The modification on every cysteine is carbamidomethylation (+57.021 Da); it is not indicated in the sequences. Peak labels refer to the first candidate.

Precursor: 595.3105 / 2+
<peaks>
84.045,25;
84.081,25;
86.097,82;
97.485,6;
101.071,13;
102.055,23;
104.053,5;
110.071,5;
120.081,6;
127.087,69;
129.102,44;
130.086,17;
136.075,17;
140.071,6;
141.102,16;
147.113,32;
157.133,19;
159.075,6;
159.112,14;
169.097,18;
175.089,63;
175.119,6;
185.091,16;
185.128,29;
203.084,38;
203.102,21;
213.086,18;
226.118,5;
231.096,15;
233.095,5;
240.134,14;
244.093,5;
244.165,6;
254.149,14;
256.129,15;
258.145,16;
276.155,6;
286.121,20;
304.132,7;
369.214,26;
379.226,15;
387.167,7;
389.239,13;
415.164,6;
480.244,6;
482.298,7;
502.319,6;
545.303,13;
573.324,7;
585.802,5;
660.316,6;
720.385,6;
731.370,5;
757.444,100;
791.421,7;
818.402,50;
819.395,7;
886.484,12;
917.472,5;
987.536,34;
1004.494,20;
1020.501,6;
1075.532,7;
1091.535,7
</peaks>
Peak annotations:
- 147.11: y1 +K
- 276.16: y2 +E
- 389.24: y3 +I
- 502.32: y4 +L
- 757.44: y7 +PSA
- 379.23: y7 2+
- 886.48: y8 +E
- 987.54: y9 +T
- 203.08: b2 +AM
- 304.13: b3 +T
- 129.10: y1-H2O
- 130.09: y1-NH3
- 258.15: y2-H2O
- 286.12: b3-H2O
- 415.16: b4-H2O
- 175.09: a2
- 157.13: int AL-CO
- 159.08: int SA
- 185.09: int PS
- 185.13: int AL
- 203.10: int TE-CO
- 213.09: int TE-H2O
- 231.10: int TE
- 233.10: int MT
- 256.13: int PSA
- 369.21: int PSAL
- 482.30: int PSALI
- 84.05: imm(E-H2O)
- 84.08: imm(K-NH3)
- 86.10: imm(L/I)
- 102.06: imm(E)
- 104.05: imm(M)
First choice: AMTEPSALIEK (confidence 99%)
Modifications: none | Chemical formula: C51H88N12O18S | Matched intensity: 67% | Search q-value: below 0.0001

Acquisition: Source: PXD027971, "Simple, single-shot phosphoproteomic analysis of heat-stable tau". The study covers Macaca mulatta and Rattus norvegicus. Sample details: material: dorsolateral prefrontal cortex; time: 19.5 years of age; age group: aged, low tau phosphorylation; extract: heat-stable fraction, total lysate (unenriched). Digestion protease: trypsin. MS instrument: Q Exactive.